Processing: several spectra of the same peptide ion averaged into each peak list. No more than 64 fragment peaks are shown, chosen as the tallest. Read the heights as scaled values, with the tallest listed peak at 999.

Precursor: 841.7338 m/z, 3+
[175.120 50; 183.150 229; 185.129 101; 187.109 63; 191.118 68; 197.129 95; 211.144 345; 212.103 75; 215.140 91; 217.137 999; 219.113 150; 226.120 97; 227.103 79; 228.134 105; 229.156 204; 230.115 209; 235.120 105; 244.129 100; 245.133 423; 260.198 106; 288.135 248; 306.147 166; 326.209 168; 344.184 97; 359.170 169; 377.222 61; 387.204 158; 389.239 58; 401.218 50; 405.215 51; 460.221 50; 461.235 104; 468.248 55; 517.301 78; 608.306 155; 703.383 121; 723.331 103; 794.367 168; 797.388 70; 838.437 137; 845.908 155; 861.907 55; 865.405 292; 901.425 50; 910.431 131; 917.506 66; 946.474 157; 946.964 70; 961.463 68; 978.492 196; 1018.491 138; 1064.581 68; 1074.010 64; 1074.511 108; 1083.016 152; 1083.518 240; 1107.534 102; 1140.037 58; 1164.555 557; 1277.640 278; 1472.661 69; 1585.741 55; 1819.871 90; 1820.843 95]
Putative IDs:
1) MLNPFTPHIC[+305.0682]FTLWQELK (confidence 0.99)
Modified residues: glutathionylation on C10 | Chemical formula: C115H171N27O31S3 | Monoisotopic mass: 2522.1796 Da | Explained intensity: 36% | Backbone bonds with an ion: 12 of 17 | Taxon: Escherichia coli | Residues the ladder does not order: M1-L2, P4-T6, T12-L13, L17-K18
Ions assigned: 217.137 a2+; 245.133 b2+; 1083.518 y15++ iso1; 359.170 b3+; 1083.016 y15++; 910.431 y12++; 703.383 y5+; 1074.511 y15-NH3++; 260.198 y2+; 1820.843 b13+; 1819.871 y12+; 517.301 y4+; 1472.661 y9+; 1064.581 y8+; 917.506 y7+; 1074.010 y15-H2O++; 389.239 y3+; 1140.037 y16++; 1585.741 y10+; 861.907 y11++; 460.221 int NPFT; 401.218 int TLW; 901.425 y12-H2O++

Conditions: The sample is from Escherichia coli. These are HCD spectra.